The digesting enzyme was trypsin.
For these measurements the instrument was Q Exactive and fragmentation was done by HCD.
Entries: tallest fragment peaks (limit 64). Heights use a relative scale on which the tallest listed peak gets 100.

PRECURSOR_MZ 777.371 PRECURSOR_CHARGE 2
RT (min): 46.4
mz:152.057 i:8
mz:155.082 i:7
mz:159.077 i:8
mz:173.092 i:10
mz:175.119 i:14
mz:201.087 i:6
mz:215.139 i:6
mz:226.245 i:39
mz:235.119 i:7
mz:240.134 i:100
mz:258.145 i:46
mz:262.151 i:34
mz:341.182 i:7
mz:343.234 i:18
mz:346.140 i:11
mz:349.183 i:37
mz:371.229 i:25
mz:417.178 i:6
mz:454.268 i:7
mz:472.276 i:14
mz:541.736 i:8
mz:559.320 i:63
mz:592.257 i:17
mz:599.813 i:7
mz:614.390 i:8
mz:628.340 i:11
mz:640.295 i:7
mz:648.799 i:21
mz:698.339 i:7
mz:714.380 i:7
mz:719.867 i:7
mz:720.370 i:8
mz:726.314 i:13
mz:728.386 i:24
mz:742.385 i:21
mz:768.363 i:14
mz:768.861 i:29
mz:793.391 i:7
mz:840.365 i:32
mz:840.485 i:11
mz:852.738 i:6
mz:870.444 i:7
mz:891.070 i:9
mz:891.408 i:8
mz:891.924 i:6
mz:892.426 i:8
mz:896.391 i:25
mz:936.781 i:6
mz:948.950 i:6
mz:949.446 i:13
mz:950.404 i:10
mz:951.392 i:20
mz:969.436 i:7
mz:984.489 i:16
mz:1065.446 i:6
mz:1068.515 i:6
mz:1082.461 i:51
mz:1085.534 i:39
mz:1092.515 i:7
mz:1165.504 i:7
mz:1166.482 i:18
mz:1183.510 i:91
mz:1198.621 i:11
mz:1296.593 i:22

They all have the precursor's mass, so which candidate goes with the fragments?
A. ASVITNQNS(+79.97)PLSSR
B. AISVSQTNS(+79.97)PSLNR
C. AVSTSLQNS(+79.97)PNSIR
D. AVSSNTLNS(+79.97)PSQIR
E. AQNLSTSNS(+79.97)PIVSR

A: ASVITNQNS(+79.97)PLSSR. b and y ion matches: 18 for A, 5 for B, 6 for C, 4 for D and 2 for E.

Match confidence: 99%
Annotated peaks: b3-H2O at 240.134, y10 at 1183.510, y5 at 559.320, y9 at 1082.461, b3 at 258.145, y10-H3PO4 at 1085.534, y3 at 349.183, y2 at 262.151, y7 at 840.365, p-NH3++ at 768.861, b4 at 371.229, p-H3PO4++ at 728.386, y11 at 1296.593, y11++ at 648.799, y7-H3PO4 at 742.385, y8-NH3 at 951.392, a4 at 343.234, y10-NH3 at 1166.482, y10++ at 592.257, y9-H3PO4 at 984.489, p-H2O++ at 768.363, b5 at 472.276, y1 at 175.119, y6 at 726.314, y6-H3PO4 at 628.340, y11-H3PO4 at 1198.621, y8-H2O at 950.404, b2 at 159.077, y9++ at 541.736, y11-H3PO4++ at 599.813, b5-H2O at 454.268, b7 at 714.380, y10-H2O at 1165.504, y8-H3PO4 at 870.444, y12++ at 698.339, y9-NH3 at 1065.446, IT internal at 215.139